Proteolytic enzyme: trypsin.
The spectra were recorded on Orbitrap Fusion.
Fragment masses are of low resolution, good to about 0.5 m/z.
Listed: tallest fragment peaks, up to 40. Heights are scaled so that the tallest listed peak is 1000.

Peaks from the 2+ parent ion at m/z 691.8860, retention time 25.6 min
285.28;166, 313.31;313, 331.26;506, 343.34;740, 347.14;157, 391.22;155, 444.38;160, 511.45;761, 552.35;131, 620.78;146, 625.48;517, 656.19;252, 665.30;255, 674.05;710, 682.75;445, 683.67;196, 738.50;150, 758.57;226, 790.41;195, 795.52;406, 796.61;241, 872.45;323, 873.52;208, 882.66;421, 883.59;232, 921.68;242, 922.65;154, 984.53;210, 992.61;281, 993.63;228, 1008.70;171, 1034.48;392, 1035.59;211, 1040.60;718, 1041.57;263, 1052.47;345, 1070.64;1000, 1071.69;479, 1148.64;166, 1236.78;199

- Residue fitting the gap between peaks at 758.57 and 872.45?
  The gap equals 113.88 and corresponds to asparagine (N), which has a residue mass of 114.04.

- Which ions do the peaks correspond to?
  343.34 y(3) | 511.45 y(5) | 625.48 y(6) | 738.50 y(7) | 795.52 y(8) | 882.66 y(9) | 1070.64 y(11) | 313.31 b(4) | 758.57 b(9) | 872.45 b(10) | 1040.60 b(12) | 1236.78 b(14) | 285.28 a(4) | 682.75 precursor-H2O^2 | 796.61 y(8)+i | 873.52 b(10)+i | 883.59 y(9)+i | 1041.57 b(12)+i | 1071.69 y(11)+i

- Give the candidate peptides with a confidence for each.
  AAGISTSGLNPAPVK
Confidence: 0.99

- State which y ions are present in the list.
  y3, y5, y6, y7, y8, y9 and y11.

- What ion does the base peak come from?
  The ion at m/z 1070.64 is y(11), corresponding to the last 11 residues (STSGLNPAPVK), charge 1+.

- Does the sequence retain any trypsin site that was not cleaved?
  None present.